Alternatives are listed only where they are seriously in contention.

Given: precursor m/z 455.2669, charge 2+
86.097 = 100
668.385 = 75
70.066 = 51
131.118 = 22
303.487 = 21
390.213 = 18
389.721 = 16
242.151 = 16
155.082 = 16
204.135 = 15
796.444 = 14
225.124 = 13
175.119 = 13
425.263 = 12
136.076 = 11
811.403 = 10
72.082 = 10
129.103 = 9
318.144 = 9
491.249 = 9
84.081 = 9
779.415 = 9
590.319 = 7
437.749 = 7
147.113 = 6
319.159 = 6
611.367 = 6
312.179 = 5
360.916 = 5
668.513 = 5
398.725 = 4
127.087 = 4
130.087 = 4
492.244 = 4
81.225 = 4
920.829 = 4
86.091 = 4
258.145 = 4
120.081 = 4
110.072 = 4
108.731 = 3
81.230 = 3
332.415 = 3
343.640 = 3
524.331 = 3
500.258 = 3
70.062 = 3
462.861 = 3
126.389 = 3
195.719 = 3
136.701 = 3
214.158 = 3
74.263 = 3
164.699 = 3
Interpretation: IQGSVLHR
Estimated confidence: confident, 99%
Mods: none | Theoretical neutral mass: 908.5192 Da | Precursor error: +0.1 ppm | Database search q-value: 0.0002 | Precursor neutral mass: 908.519 Da | Order not fixed by the main ion series: none
Labelled peaks:
175.119,y1
312.179,y2
425.263,y3
524.331,y4
611.367,y5
668.385,y6
796.444,y7
398.725,y7^2
242.151,b2
779.415,y7-NH3
389.721,y7-H2O^2
390.213,y7-NH3^2
225.124,b2-NH3
214.158,a2
72.082,imm. V
86.097,imm. L/I
110.072,imm. H

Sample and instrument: Origin (species): Drosophila melanogaster. Recorded for this sample: material: cultured cells; medium: Schneider's Drosophila medium; time: 48 h. Protease used: trypsin. Acquisition: HCD on Q Exactive HF.